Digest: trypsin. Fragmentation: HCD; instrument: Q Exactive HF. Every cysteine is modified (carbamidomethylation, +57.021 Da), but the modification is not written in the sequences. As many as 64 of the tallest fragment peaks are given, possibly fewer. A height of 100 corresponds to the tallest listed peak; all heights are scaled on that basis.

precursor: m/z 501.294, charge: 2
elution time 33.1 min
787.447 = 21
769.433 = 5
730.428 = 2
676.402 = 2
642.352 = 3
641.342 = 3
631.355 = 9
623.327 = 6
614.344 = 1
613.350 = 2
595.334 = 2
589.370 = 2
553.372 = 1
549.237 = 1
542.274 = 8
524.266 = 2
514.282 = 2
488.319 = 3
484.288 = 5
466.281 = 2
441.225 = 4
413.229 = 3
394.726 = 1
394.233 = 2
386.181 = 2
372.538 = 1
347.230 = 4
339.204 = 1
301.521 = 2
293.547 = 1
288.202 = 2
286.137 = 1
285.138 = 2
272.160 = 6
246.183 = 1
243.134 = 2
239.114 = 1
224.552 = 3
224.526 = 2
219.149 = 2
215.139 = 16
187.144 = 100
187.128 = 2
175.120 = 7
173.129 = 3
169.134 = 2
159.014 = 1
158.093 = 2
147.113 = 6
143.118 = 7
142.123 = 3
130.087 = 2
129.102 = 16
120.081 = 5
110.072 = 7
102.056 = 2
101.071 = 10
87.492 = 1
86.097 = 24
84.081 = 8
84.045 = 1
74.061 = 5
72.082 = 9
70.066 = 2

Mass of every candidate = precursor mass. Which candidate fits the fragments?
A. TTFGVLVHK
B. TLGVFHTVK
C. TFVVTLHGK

B
Matched b and y ions: 1 for A, 10 for B and 1 for C.

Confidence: 99%
Labelled peaks:
y1: 147.113
y2: 246.183
y3: 347.230
y4: 484.288
y5: 631.355
y6: 730.428
y7: 787.447
y7++: 394.233
b2: 215.139
b3: 272.160
y1-H2O: 129.102
y1-NH3: 130.087
y4-H2O: 466.281
y5-H2O: 613.350
y7-H2O: 769.433
a1: 74.061
a2: 187.144
internal HT: 239.114
internal FHT: 386.181
internal GVFH: 441.225
immonium V: 72.082
immonium K-NH3: 84.081
immonium L/I: 86.097
immonium H: 110.072
immonium F: 120.081